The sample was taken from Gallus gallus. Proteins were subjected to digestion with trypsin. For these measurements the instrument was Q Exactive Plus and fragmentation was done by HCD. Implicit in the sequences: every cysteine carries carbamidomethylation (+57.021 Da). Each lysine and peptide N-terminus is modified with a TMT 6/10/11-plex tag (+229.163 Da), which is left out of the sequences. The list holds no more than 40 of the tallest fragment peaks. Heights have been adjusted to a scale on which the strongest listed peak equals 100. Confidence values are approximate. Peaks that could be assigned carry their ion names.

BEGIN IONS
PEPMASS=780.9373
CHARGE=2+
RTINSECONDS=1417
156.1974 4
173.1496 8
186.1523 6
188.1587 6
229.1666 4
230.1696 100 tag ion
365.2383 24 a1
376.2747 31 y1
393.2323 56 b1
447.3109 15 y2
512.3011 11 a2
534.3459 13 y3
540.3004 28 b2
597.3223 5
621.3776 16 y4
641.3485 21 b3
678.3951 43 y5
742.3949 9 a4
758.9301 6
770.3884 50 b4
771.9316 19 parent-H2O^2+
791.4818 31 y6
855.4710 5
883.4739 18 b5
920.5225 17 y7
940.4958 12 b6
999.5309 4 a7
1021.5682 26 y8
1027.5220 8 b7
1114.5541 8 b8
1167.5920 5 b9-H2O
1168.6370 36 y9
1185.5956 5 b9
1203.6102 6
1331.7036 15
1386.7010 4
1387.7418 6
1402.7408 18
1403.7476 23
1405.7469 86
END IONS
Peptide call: YFTELGSSAK (prob. 99%)
Formula: C66[13C]8H115N13[15N]2O21
Monoisotopic mass: 1559.8601 Da
Precursor mass error: -0.0 ppm
Matched intensity: 75%
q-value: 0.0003